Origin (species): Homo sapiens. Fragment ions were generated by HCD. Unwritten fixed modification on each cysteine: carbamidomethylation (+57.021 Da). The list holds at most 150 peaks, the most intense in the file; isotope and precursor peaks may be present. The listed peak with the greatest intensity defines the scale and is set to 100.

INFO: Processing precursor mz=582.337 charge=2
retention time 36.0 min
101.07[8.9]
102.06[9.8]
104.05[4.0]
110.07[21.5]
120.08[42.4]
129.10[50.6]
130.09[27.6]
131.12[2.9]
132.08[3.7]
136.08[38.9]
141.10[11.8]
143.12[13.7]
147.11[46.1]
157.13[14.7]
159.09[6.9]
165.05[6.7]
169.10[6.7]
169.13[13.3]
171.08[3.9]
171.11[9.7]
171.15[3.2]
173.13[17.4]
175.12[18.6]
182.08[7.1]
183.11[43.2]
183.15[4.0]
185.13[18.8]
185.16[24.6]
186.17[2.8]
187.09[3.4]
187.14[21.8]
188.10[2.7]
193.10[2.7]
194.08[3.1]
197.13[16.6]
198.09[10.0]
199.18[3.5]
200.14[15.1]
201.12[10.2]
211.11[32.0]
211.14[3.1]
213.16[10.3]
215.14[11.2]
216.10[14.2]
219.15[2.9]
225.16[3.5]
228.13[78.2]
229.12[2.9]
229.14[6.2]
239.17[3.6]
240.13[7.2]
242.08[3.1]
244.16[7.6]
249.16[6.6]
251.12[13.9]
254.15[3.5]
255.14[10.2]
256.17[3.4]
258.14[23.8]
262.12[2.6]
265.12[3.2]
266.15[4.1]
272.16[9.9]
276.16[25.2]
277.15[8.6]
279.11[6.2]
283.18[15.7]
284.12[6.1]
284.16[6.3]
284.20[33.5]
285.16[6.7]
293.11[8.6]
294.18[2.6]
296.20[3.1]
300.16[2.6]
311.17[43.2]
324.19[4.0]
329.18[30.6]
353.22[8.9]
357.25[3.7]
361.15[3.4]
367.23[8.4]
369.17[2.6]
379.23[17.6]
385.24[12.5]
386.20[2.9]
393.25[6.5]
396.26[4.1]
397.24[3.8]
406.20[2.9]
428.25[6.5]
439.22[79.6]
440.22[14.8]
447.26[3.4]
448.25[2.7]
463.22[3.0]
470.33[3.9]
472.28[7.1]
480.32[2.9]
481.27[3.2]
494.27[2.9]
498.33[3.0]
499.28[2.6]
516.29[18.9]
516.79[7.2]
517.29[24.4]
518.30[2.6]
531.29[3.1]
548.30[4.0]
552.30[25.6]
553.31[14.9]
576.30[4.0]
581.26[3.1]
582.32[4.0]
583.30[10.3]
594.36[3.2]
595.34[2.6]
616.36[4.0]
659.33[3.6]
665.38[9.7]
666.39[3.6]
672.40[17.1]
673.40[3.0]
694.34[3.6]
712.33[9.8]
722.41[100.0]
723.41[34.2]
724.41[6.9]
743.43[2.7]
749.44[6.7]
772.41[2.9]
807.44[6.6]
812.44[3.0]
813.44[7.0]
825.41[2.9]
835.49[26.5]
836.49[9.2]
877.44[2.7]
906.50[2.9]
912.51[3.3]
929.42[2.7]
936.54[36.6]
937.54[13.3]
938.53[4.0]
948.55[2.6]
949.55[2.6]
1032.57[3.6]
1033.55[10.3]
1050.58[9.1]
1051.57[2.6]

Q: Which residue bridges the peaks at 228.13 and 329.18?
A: The gap is 101.05, which matches threonine (T), residue mass 101.05.

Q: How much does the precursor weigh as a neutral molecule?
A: The m/z less the proton mass (1.00728), all multiplied by 2, is 1162.659 Da.

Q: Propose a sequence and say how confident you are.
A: LNTIGLIYEK, 99%

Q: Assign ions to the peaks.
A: 147.11 -> y1; 276.16 -> y2; 439.22 -> y3; 552.30 -> y4; 665.38 -> y5; 722.41 -> y6; 835.49 -> y7; 936.54 -> y8; 1050.58 -> y9; 228.13 -> b2; 329.18 -> b3; 499.28 -> b5; 129.10 -> y1-H2O; 130.09 -> y1-NH3; 258.14 -> y2-H2O; 324.19 -> y5-H2O++; 1032.57 -> y9-H2O; 1033.55 -> y9-NH3; 211.11 -> b2-NH3; 311.17 -> b3-H2O; 481.27 -> b5-H2O; 594.36 -> b6-H2O; 595.34 -> b6-NH3; 200.14 -> a2; 143.12 -> int IG-CO; 171.11 -> int IG; 187.14 -> int TI-CO; 188.10 -> int NT-CO; 197.13 -> int TI-H2O; 198.09 -> int NT-H2O; 215.14 -> int TI; 216.10 -> int NT; 249.16 -> int IY-CO; 254.15 -> int TIG-H2O; 265.12 -> int YE-CO; 272.16 -> int TIG; 277.15 -> int IY; 284.20 -> int IGL; 293.11 -> int YE; 385.24 -> int TIGL; 386.20 -> int NTIG; 406.20 -> int IYE; 447.26 -> int GLIY; 102.06 -> imm(E); 136.08 -> imm(Y); 229.14 -> b2 isotope; 440.22 -> y3 isotope; 553.31 -> y4 isotope; 666.39 -> y5 isotope; 723.41 -> y6 isotope; 836.49 -> y7 isotope; 937.54 -> y8 isotope; 1051.57 -> y9 isotope

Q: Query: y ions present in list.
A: y1, y2, y3, y4, y5, y6, y7, y8 and y9.

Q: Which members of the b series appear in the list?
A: b2, b3 and b5.